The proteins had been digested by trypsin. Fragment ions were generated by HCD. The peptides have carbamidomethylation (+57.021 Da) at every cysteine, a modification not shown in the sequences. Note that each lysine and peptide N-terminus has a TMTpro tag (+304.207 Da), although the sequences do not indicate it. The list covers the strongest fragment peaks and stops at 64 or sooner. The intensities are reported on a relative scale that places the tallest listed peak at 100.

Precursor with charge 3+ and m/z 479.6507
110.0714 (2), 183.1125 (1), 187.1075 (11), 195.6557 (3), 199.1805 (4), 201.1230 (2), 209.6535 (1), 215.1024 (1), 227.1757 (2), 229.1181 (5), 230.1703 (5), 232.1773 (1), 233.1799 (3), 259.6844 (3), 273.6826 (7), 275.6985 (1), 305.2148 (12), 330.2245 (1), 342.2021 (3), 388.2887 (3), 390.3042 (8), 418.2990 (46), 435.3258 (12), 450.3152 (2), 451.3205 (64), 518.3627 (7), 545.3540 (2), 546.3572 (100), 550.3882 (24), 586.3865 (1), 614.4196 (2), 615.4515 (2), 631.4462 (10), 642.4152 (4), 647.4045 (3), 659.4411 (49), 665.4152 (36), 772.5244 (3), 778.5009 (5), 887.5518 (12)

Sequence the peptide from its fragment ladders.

The 3+ precursor at m/z 479.6507 corresponds to a neutral mass of 1435.930 Da.

y series, C-terminal residue first, counted from water plus a proton (19.018):
y1 451.3205: +432.3027 = K(+304.21)
y2 550.3882: +99.0677 = V
y3 665.4152: +115.0270 = D
y4 778.5009: +113.0857 = L/I
Taking the last y ion from MH+ leaves 658.44 = an unassigned stretch

b ladder (N-terminus first), start = proton (1.007):
b1 418.2990: +417.2917 = L/I with the terminal +304.21
b2 546.3572: +128.0582 = Q
b3 659.4411: +113.0839 = L/I
b4 772.5244: +113.0833 = L/I
b5 887.5518: +115.0274 = D
From the last b ion up to MH+ less water: 531.38 = a gap, perhaps K(+304.21) + V

LQLLDVK is the matched peptide, and its calculated mass is 1435.926 Da. The ladders do not distinguish L from I.

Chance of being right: 99%
Assignments: 546.3572 [b2]; 451.3205 [y1]; 659.4411 [b3]; 418.2990 [b1]; 665.4152 [y3]; 550.3882 [y2]; 305.2148 [cleaved tag]; 887.5518 [b5]; 187.1075 [internal DV-CO]; 631.4462 [a3]; 390.3042 [a1]; 518.3627 [a2]; 229.1181 [internal LD]; 778.5009 [y4]; 199.1805 [internal LL-CO]; 642.4152 [b3-NH3]; 647.4045 [y3-H2O]; 342.2021 [internal LLD]; 772.5244 [b4]; 201.1230 [internal LD-CO]; 227.1757 [internal LL]; 275.6985 [y2^2+]; 215.1024 [internal DV]